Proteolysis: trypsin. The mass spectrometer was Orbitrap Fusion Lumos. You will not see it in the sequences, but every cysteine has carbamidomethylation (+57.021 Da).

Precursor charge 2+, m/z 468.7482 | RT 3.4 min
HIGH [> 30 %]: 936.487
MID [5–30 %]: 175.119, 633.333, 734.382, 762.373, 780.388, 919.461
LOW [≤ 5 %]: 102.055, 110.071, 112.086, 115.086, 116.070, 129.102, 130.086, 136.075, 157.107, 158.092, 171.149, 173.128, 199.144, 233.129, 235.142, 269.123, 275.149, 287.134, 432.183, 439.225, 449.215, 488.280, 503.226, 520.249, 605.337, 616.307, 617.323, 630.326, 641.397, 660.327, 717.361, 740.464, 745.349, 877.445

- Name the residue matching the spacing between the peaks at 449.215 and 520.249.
  The gap amounts to 71.034; the matching residue is alanine (A) at residue mass 71.037.

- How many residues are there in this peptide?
  7 residues long.

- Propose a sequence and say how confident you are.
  {"RYEALER": 0.99}

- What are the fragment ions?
  immonium E (102.055), immonium R-NH3 (112.086), immonium Y (136.075), y1-H2O (157.107), y1-NH3 (158.092), y1 (175.119), y2-NH3 (287.134), b3-NH3 (432.183), b3 (449.215), y4 (488.280), b4-NH3 (503.226), b4 (520.249), a5 (605.337), b5-NH3 (616.307), y5 (617.323), b5 (633.333), a6 (734.382), b6-NH3 (745.349), b6 (762.373), y6 (780.388), precursor (936.487)

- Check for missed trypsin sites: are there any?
  1, namely after R1.